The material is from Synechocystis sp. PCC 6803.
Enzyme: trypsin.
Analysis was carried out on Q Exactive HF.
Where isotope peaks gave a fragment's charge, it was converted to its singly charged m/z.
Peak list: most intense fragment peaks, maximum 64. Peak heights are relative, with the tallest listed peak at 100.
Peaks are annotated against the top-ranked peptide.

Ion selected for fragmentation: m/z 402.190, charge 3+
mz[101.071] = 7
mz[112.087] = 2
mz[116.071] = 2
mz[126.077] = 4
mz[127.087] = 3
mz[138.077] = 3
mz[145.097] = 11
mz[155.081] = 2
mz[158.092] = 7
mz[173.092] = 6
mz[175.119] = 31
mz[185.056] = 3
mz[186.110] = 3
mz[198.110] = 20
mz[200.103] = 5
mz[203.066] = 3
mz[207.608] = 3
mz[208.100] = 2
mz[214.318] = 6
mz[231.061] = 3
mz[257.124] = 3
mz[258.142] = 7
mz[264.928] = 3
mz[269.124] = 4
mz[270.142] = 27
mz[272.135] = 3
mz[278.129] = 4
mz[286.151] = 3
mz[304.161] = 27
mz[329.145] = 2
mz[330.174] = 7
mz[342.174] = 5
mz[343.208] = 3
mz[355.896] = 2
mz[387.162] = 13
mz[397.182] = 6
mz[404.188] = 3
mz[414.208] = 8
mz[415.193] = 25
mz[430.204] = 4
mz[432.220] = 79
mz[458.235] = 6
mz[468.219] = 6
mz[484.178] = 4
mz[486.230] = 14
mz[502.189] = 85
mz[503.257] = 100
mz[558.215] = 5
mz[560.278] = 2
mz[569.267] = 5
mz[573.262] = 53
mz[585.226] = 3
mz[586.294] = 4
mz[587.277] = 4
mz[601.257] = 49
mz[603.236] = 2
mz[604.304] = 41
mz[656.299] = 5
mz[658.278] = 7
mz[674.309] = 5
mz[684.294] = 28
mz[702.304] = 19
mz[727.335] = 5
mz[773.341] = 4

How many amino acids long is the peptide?
It contains 10 residues.

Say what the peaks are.
175.12: y1 +R, 304.16: y2 +E, 432.22: y3 +Q, 503.26: y4 +A, 604.30: y5 +T, 231.06: b2 +DD, 387.16: b3 +R, 502.19: b4 +D, 601.26: b5 +V, 702.30: b6 +T, 773.34: b7 +A, 158.09: y1-NH3, 286.15: y2-H2O, 414.21: y3-H2O, 415.19: y3-NH3, 207.61: y3-H2O²⁺, 208.10: y3-NH3²⁺, 486.23: y4-NH3, 586.29: y5-H2O, 587.28: y5-NH3, 484.18: b4-H2O, 684.29: b6-H2O, 203.07: a2, 573.26: a5, 674.31: a6, 145.10: internal-TA-CO, 155.08: internal-TA-H2O, 173.09: internal-TA, 200.10: internal-AQ, 272.14: internal-DR, 329.15: internal-AQE, 101.07: Q immonium, 112.09: R-NH3 immonium

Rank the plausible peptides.
DDRDVTAQER 0.99

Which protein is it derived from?
Ssr1853 protein (ssr1853, P72639), residues 29 to 38.

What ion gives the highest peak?
m/z 503.257 is y4: the last 4 residues (AQER), charge 1+.